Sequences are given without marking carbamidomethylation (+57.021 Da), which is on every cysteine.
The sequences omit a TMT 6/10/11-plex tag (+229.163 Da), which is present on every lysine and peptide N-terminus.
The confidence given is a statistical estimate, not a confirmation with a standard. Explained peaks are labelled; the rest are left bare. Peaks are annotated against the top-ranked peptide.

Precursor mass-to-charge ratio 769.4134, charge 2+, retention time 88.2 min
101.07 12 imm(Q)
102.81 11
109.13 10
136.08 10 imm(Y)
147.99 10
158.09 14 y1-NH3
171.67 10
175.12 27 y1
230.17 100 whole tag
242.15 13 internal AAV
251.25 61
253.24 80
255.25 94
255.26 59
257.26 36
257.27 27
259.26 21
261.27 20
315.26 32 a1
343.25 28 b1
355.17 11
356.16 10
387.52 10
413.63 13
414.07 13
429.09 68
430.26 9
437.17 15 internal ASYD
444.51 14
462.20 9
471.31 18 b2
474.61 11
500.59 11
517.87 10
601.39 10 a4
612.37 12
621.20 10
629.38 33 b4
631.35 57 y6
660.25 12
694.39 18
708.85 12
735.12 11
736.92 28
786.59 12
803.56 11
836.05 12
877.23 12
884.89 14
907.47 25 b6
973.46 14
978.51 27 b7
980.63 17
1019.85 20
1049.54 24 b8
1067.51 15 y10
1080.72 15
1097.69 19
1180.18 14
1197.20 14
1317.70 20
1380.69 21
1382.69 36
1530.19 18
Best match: LQASYDAAVQSR (very strong, 99%)
Formula: C63[13C]4H109N18[15N]O22
Monoisotopic mass: 1536.8099 Da
Protein: CD209 antigen-like protein A (A0A3Q2G6W0)
Location: 93-104
Species: Cyprinodon variegatus
Observed mass: 1536.812 Da

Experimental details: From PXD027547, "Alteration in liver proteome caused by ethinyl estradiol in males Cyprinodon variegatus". Derived from Cyprinodon variegatus. Recorded for this sample: run type: fraction series; material: liver; sex: male; TMT mix: 5 ethinyl estradiol 100 ng/L pools and 5 solvent control (DMSO) pools; time: 7 days exposure. The enzyme used for digestion was trypsin. The instrument in this experiment was LTQ Orbitrap Elite.